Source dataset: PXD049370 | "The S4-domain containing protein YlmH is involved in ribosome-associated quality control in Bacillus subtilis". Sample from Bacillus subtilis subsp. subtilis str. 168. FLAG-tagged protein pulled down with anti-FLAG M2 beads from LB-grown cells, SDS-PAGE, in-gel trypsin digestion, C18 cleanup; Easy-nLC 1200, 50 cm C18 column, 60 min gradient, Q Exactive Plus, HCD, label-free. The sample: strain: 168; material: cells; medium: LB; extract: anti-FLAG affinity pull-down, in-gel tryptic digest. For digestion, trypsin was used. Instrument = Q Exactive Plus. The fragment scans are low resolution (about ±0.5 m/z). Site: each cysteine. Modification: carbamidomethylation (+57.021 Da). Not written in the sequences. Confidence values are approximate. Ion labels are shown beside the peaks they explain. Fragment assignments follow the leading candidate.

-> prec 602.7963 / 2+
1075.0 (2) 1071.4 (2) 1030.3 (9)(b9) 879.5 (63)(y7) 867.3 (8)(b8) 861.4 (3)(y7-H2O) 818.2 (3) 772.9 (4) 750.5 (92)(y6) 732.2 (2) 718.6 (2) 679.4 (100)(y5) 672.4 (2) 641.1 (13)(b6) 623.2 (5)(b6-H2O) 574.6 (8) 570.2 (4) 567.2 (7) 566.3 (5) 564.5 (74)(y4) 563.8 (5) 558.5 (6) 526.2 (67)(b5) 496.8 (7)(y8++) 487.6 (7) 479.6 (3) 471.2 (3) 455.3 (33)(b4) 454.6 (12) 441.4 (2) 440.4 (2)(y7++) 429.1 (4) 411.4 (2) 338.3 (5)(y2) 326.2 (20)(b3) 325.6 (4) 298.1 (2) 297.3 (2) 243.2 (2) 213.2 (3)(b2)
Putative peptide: (+27.99)-ALLEADPEYR [0.90]
Chemical formula: C53H81N13O19
Monoisotopic mass: 1203.5772 Da
Precursor mass error: +0.7 ppm
Explained intensity: 84%
Bonds covered: 7 of 9
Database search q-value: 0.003
Source protein: Small ribosomal subunit protein uS9 (rpsI, P21470)
Protein positions: 86-95
Protein's organism: Bacillus subtilis